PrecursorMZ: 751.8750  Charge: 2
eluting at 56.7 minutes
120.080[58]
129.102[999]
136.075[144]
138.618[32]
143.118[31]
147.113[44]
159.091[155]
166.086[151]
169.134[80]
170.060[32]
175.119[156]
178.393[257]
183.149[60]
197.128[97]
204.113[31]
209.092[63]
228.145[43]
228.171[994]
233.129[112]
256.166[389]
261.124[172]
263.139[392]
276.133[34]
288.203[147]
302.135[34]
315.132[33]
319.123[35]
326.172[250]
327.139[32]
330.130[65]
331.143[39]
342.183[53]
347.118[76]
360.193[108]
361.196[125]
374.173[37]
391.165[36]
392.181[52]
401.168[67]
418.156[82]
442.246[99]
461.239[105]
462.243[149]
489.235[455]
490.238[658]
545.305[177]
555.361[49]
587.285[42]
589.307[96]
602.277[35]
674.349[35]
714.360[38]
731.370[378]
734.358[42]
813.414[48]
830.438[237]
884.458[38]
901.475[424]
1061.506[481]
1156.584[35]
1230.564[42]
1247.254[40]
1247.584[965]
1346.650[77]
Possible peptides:
1. [Carbamidomethyl]-VVWC[Carbamidomethyl]AVGEQELR [medium, 80%]
Labelled peaks: a1 = 129.10, immonium W = 159.09, y1 = 175.12, a2 = 228.17, b2 = 256.17, y2 = 288.20, internal-GEQ = 315.13, internal-WC[Carbamidomethyl]-28 = 319.12, internal-C[Carbamidomethyl]AV = 331.14, internal-WC[Carbamidomethyl] = 347.12, internal-WC[Carbamidomethyl]A = 418.16, b3 = 442.25, y4 = 545.31, b4 = 602.28, y5 = 674.35, y6 = 731.37, y7-17 = 813.41, y7 = 830.44, y8 = 901.48, y9 = 1061.51, y10-17 = 1230.56, y10 = 1247.58, y11 = 1346.65

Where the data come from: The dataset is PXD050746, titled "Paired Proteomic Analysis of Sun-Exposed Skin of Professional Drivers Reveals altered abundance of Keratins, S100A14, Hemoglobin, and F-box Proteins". Organism of origin: Homo sapiens. Recorded for this sample: material: facial skin (microdermabrasion sample). The digest was prepared with trypsin. Mass spectrometer Orbitrap Fusion Lumos, fragmentation HCD.